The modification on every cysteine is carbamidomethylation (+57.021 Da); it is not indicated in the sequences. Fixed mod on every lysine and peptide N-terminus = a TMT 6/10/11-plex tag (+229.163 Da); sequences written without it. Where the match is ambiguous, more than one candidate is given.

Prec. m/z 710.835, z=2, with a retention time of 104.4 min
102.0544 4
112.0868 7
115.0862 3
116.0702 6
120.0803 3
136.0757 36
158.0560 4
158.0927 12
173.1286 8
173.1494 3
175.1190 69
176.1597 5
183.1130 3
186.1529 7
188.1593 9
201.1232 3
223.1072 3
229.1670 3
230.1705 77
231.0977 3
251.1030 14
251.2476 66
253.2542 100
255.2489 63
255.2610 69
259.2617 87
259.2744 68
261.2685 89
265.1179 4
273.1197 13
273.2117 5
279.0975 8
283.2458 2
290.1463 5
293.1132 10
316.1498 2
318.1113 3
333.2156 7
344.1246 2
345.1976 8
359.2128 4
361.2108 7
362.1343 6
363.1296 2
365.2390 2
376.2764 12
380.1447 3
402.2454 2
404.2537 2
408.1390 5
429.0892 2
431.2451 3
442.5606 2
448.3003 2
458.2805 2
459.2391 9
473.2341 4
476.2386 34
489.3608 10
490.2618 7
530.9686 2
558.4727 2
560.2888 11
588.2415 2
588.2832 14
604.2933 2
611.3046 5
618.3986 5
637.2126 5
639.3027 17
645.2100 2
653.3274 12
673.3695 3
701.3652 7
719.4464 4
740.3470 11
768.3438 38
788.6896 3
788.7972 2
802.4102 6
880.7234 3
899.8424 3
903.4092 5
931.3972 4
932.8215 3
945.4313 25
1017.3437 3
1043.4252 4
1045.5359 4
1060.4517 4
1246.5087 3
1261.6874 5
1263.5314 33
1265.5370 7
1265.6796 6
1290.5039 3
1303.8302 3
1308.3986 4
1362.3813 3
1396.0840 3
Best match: MDYEYSIDR 99%
Mods: only the fixed ones
Calculated monoisotopic mass: 1419.6543 Da
Explained intensity: 32%
Source protein: Small ribosomal subunit protein mS26 (MGAL_10B042736, A0A8B6G6M6)
Order not shown by the fragments: S6-I7
Peak identities: 102.0544 imm E, 112.0868 imm R-NH3, 136.0757 imm Y, 158.0927 y1-NH3+, 175.1190 y1+, 230.1705 intact tag, 273.1197 y2-NH3+, 290.1463 y2+, 316.1498 SID internal, 333.2156 a1+, 361.2108 b1+, 362.1343 EYS-H2O internal, 380.1447 EYS internal, 408.1390 DYE internal, 473.2341 y4-NH3+, 476.2386 b2+, 490.2618 y4+, 611.3046 a3+, 639.3027 b3+, 653.3274 y5+, 740.3470 a4+, 768.3438 b4+, 945.4313 y7+, 1043.4252 y8-NH3+, 1060.4517 y8+

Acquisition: Sample from Mytilus galloprovincialis. Experimental condition: material: oocytes; multiplexed conditions: seawater control, DMSO 1.5 M, ethylene glycol 1.5 M, each cryoprotectant with flash freezing or monitored slow freezing; fraction: 2. The peptides come from proteins digested with trypsin. Data were collected on LTQ Orbitrap Elite.